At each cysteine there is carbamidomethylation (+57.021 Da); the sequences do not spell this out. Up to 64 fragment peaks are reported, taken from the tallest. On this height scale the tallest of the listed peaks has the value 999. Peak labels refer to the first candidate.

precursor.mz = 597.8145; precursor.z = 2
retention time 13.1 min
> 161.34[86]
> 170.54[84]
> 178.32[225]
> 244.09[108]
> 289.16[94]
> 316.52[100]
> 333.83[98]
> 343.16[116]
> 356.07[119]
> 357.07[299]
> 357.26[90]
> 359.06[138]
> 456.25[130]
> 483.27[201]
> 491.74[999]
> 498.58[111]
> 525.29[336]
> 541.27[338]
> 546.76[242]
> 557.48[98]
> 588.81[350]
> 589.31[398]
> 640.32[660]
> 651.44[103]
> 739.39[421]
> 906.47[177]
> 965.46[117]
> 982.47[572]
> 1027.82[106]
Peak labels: 244.09 int NE, 289.16 y2, 343.16 int VNE, 456.25 b4, 491.74 y8(2+), 525.29 y4, 541.27 y9(2+), 588.81 prec-18(2+), 589.31 prec-17(2+), 640.32 y5, 739.39 y6, 906.47 b8, 982.47 y8
Peptide call: IVNEVDHVNR [99%]
Elemental formula: C50H83N17O17 | Monoisotopic mass: 1193.6153 Da | Cleavages seen: 6 of 9 | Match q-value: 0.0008 | Protein: GMP synthase [glutamine-hydrolyzing] (guaA, P64296) | Residues: 488-497 | Precursor neutral mass: 1193.614 Da | Residues the ladder does not order: N3-E4, H7-V8, N9-R10

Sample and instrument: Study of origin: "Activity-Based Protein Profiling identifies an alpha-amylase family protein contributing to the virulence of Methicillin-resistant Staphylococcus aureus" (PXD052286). The sample under study is from Staphylococcus aureus. The sample: strain: USA300 JE2; material: cells; medium: tryptic soy agar with 100 mM MgCl2; time: 24 h growth; extract: streptavidin enrichment of probe-labelled proteins. Peptides were produced with trypsin as the protease. Fragment spectra were generated by CID and measured on LTQ Orbitrap.